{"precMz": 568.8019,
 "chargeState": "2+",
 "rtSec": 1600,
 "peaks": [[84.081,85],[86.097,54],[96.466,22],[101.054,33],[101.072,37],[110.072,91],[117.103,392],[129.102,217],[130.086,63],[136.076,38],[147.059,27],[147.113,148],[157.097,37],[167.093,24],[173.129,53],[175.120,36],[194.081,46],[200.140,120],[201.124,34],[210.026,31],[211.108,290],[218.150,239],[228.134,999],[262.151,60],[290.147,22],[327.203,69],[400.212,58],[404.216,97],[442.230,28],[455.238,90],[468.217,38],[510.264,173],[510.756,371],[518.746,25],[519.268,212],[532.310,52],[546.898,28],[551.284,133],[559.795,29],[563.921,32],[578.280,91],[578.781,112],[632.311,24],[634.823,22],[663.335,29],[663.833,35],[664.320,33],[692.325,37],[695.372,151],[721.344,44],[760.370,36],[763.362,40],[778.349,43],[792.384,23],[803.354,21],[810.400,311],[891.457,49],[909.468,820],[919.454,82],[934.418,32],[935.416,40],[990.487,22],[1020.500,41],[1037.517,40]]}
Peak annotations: 147.113 = y(1) +K, 218.150 = y(2) +A, 404.216 = y(4) +GE, 532.310 = y(5) +K, 695.372 = y(6) +Y, 810.400 = y(7) +D, 909.468 = y(8) +V, 455.238 = y(8)^2, 1037.517 = y(9) +Q, 519.268 = y(9)^2, 228.134 = b(2) +VQ, 327.203 = b(3) +V, 442.230 = b(4) +D, 919.454 = b(8), 990.487 = b(9) +A, 129.102 = y(1)-H2O, 130.086 = y(1)-NH3, 201.124 = y(2)-NH3, 792.384 = y(7)-H2O, 891.457 = y(8)-H2O, 1020.500 = y(9)-NH3, 510.264 = y(9)-H2O^2, 510.756 = y(9)-NH3^2, 211.108 = b(2)-NH3, 200.140 = a(2), 559.795 = precursor-H2O^2, 84.081 = imm K-NH3, 101.072 = imm Q, 136.076 = imm Y
Candidates, best first:
- VQVDYKGEAK (prob. 0.99)
Monoisotopic mass: 1135.5873 Da
Mass error: +1.7 ppm
Backbone bonds with an ion: 8 of 9
Protein: Uncharacterized protein (WBGene00304912, A0A8R1Z8F5)
Protein's organism: Pristionchus pacificus
Stretches of unproven order: G7-E8

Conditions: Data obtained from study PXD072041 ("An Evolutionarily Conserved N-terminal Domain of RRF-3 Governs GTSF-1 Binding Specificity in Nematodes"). Organisms in this study: Caenorhabditis briggsae and Pristionchus pacificus. The sample: material: whole animals (gravid adults); genotype: wild type; treatment: IgG control (rabbit IgG); time: adult; extract: immunoprecipitation. The protease used was trypsin. The mass spectrometer used was Q Exactive Plus, with HCD as the fragmentation method.